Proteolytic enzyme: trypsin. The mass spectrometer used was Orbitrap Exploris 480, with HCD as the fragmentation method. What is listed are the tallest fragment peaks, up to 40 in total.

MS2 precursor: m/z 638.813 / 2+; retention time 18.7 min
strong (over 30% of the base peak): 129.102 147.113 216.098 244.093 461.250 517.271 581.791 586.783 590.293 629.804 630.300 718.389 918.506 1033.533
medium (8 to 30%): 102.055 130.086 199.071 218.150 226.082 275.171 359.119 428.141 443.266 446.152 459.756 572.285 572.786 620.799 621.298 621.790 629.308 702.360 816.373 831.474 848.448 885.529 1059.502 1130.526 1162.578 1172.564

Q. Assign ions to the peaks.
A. 147.113 -> y1; 218.150 -> y2; 275.171 -> y3; 461.250 -> y4; 590.293 -> y5; 718.389 -> y6; 831.474 -> y7; 918.506 -> y8; 459.756 -> y8(2+); 1033.533 -> y9; 517.271 -> y9(2+); 1162.578 -> y10; 581.791 -> y10(2+); 244.093 -> b2; 359.119 -> b3; 446.152 -> b4; 816.373 -> b7; 129.102 -> y1-H2O; 130.086 -> y1-NH3; 572.285 -> y5-H2O; 572.786 -> y10-H2O(2+); 226.082 -> b2-H2O; 428.141 -> b4-H2O; 216.098 -> a2; 629.804 -> p-H2O(2+); 630.300 -> p-NH3(2+); 102.055 -> immonium E

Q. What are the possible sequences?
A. NEDSLKEWGAK 0.99

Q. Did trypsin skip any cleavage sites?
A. The chain stayed uncut after K6, which makes 1.

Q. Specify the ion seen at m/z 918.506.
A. m/z 918.506 is due to y8, that is, the last 8 residues (SLKEWGAK), charge 1+.

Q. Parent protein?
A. Uncharacterized protein (Celly_3159, F0RE21, Cellulophaga lytica), residues 271 to 281.

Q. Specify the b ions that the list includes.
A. b2, b3, b4 and b7.